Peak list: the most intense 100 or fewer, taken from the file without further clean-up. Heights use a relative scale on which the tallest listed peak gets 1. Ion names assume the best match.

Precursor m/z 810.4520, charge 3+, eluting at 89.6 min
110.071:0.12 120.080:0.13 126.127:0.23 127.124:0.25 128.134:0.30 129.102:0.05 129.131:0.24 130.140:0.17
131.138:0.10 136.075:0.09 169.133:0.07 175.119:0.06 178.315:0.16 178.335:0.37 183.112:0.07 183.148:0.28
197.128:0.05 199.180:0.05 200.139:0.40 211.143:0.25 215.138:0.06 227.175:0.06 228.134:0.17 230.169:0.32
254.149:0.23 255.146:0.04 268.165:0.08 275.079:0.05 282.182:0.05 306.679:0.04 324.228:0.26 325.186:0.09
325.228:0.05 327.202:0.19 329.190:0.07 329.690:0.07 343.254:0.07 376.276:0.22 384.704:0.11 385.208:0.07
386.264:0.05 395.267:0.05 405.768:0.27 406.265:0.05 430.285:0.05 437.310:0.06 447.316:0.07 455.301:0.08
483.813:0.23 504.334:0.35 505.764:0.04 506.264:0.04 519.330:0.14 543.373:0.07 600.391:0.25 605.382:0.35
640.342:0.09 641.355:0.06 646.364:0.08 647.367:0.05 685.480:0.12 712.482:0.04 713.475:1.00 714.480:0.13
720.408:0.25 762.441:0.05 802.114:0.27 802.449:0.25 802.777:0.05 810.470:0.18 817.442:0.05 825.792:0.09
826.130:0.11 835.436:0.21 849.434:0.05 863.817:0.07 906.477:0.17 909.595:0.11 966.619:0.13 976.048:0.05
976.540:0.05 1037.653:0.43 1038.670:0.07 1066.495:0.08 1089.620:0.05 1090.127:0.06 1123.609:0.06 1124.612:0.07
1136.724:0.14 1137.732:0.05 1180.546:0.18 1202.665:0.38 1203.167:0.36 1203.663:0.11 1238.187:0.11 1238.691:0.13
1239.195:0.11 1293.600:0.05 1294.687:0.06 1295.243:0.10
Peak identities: y1 +K[+229.1629] 376.28; y2 +A 447.32; y3 +G 504.33; y4 +T 605.38; y5 +N[+0.9840] 720.41; y6 +D 835.44; y7 +A 906.48; y8 +C[+57.0215] 1066.50; y9 +N 1180.55; b1 +[+229.1629]-I 343.25; b2 +S 430.29; b3 +L 543.37; b4 +G 600.39; b5 +L 713.48; b7 +PV 909.60; b8 +G 966.62; b9 +A 1037.65; b10 +V 1136.72; a5 685.48; VGA internal 228.13; PVG internal 254.15; GLP internal 268.17; PVGA internal 325.19; VIN internal 327.20; intact tag 230.17; reporter 126.13; reporter 127.12; reporter 128.13; reporter 129.13; reporter 130.14; reporter 131.14; b5 M+1 714.48; b10 M+1 1137.73
ID: [+229.1629]-ISLGLPVGAVINC[+57.0215]ADN[+0.9840]TGAK[+229.1629]
Match probability: 0.99
Elemental formula: C100[13C]8H183N25[15N]2O33S
Share of listed intensity explained: 48%
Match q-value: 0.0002
Observed mass: 2428.334 Da
Residues whose order the peaks leave open: P6-V7

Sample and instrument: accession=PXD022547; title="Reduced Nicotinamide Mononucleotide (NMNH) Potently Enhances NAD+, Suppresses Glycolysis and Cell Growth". Sample origin: Homo sapiens. Conditions of this sample: material: cultured cells. Proteolysis: trypsin. Instrument and fragmentation method: Orbitrap Fusion Lumos, HCD.